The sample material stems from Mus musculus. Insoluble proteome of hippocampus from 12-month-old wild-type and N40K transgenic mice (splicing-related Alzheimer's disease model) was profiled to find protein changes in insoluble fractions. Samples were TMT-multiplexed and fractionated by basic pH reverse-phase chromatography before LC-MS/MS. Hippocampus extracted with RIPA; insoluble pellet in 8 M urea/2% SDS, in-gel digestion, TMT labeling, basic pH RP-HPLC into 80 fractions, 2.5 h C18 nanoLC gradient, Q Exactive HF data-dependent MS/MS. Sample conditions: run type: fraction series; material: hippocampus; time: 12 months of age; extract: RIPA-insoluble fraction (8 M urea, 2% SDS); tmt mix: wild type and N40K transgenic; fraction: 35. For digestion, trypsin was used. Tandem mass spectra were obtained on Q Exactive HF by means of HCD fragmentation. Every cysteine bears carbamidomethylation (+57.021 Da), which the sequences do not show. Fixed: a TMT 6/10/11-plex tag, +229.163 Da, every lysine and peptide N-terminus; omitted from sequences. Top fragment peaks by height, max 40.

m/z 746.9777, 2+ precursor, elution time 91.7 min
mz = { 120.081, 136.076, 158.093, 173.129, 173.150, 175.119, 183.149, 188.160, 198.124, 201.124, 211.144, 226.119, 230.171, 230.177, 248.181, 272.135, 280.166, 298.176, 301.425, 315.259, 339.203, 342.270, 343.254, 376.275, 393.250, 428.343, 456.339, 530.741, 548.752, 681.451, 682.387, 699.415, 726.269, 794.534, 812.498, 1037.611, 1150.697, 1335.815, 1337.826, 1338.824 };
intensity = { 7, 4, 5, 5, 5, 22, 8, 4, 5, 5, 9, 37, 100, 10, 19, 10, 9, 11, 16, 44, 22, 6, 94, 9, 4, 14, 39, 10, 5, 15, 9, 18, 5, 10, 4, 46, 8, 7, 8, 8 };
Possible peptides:
1. LIPQIPISINR: 0.99
Modified residues: only the fixed ones
Molecular formula: C66[13C]4H122N17[15N]O17
Precursor error: +4.6 ppm
Intensity explained: 81%
Bonds covered: 5 of 10
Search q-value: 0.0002
Taxon: Mus musculus
Precursor neutral mass: 1491.941 Da
Order taken from the database: P3-Q4, P6-N10
Peaks accounted for:
230.171	tag ion
343.254	b1
1037.611	y9
315.259	a1
456.339	b2
226.119	internal PQ
175.119	y1
339.203	internal IPQ
699.415	y6
681.451	b4
428.343	a2
298.176	internal PIS
272.135	y2-17
794.534	b5
211.144	internal IP
280.166	internal PIS-18
682.387	y6-17
1150.697	y10
183.149	internal IP-28
198.124	internal PQ-28
173.129	internal IS-28
158.093	y1-17
201.124	internal IS
812.498	y7